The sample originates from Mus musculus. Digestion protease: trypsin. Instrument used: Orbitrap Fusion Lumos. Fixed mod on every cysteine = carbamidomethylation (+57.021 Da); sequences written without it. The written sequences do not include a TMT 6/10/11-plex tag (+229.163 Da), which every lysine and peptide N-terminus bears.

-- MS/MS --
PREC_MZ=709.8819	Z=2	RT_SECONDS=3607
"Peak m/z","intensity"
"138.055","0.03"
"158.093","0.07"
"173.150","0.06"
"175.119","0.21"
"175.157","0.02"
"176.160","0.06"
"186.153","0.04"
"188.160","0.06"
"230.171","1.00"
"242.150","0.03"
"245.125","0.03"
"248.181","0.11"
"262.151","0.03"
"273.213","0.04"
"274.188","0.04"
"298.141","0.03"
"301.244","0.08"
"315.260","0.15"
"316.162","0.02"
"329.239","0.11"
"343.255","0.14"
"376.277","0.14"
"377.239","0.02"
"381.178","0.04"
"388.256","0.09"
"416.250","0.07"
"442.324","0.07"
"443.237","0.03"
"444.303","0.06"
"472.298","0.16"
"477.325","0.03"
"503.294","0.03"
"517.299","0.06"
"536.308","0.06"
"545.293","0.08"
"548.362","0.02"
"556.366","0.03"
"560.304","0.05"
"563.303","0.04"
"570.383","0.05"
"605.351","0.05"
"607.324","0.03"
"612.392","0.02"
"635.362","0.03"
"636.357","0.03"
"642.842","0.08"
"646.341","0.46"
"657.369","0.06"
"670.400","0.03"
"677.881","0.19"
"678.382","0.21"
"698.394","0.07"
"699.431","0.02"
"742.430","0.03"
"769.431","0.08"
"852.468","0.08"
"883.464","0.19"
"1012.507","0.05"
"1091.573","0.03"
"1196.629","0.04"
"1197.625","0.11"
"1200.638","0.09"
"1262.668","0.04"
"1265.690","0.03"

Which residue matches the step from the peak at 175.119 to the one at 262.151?
They sit 87.032 apart, and that matches serine (S) (residue mass 87.032).

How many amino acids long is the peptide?
Number of residues: 10.

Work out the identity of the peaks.
175.119 y1 | 262.151 y2 | 503.294 y4 | 343.255 b1 | 472.298 b2 | 698.394 b4 | 769.431 b5 | 158.093 y1-NH3 | 245.125 y2-NH3 | 657.369 y6-CH4SO | 883.464 y8-CH4SO | 1012.507 y9-CH4SO | 852.468 b6-CH4SO | 315.260 a1 | 444.303 a2 | 670.400 a4 | 677.881 p-CH4SO²⁺ | 230.171 cleaved tag | 678.382 p-CH4SO²⁺+i

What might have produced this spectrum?
IEPEAM[Oxidation]LQSR
Chance of being right: 0.99
Close rivals: nothing close

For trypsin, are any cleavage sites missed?
No.

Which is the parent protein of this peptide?
Band 4.1-like protein 1 (Epb41l1, Q9Z2H5), residues 710 to 719.

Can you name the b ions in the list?
b1, b2, b4 and b5.

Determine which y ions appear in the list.
y1, y2 and y4.